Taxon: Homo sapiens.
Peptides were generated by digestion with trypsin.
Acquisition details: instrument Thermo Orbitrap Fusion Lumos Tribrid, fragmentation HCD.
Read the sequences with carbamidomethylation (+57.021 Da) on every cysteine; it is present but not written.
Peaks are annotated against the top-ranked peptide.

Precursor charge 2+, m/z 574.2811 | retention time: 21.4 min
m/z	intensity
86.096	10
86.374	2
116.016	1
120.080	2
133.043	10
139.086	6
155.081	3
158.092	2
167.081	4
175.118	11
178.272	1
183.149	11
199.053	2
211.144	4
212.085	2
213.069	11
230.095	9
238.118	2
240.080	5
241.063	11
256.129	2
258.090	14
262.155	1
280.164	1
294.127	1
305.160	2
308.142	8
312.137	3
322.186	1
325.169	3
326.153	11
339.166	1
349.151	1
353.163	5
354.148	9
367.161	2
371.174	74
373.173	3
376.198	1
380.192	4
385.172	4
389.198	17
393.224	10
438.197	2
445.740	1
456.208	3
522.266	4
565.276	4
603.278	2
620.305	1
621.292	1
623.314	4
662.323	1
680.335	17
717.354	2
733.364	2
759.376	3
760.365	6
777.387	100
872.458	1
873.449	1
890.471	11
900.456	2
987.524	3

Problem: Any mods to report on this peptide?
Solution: The answer is no.

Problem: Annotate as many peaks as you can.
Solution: 175.118 y1 +R | 322.186 y2 +F | 393.224 y3 +A | 522.266 y4 +E | 623.314 y5 +T | 680.335 y6 +G | 777.387 y7 +P | 389.198 y7^2 | 890.471 y8 +L | 445.740 y8^2 | 987.524 y9 +P | 258.090 b2 +CP | 371.174 b3 +L | 158.092 y1-NH3 | 305.160 y2-NH3 | 376.198 y3-NH3 | 662.323 y6-H2O | 759.376 y7-H2O | 760.365 y7-NH3 | 380.192 y7-H2O^2 | 872.458 y8-H2O | 873.449 y8-NH3 | 240.080 b2-H2O | 353.163 b3-H2O | 133.043 a1 | 230.095 a2 | 565.276 parent-H2O^2 | 155.081 int PG | 183.149 int PL-CO | 211.144 int PL | 238.118 int PGT-H2O | 256.129 int PGT | 385.172 int PGTE | 456.208 int PGTEA | 603.278 int PGTEAF | 86.096 immonium L/I | 120.080 immonium F

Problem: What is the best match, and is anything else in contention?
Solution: CPLPGTEAFR [almost certain, 99%]

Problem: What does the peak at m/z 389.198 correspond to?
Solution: The signal at m/z 389.198 is annotated y7^2: the last 7 residues (PGTEAFR), charge 2+.